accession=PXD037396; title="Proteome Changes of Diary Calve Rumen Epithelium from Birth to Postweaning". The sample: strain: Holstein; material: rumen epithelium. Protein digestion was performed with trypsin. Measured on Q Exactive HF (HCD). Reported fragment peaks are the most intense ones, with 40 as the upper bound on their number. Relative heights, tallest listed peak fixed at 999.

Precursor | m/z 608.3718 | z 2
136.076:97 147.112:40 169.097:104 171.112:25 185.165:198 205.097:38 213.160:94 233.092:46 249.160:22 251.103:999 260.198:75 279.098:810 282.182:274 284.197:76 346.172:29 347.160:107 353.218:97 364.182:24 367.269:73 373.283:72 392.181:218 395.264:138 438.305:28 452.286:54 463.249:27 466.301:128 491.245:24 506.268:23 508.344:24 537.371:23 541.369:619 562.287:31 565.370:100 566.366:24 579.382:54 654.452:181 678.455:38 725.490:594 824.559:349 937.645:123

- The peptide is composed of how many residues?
  Residue count: 11.

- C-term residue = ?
  K, lysine.

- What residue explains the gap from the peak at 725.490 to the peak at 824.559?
  Between the peaks lies a gap of 99.069, matching valine (V), for which the residue mass is 99.068.

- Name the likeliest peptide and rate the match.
  N[Deamidated]YLVALPALLK
Confidence: firm

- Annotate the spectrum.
  251.103 is a2; 279.098 is b2; 541.369 is y5; 725.490 is y7; 824.559 is y8; 282.182 is internal ALP; 392.181 is b3; 185.165 is internal LV-CO; 654.452 is y6; 395.264 is internal LPAL; 937.645 is y9; 169.097 is internal PA; 136.076 is immonium Y; 353.218 is internal ALPA; 213.160 is internal LV; 284.197 is internal LVA; 260.198 is y2; 373.283 is y3; 147.112 is y1; 562.287 is b5; 171.112 is internal VA; 491.245 is b4; 364.182 is a3

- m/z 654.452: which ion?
  You are looking at y6 at m/z 654.452, which corresponds to the last 6 residues (LPALLK), charge 1+.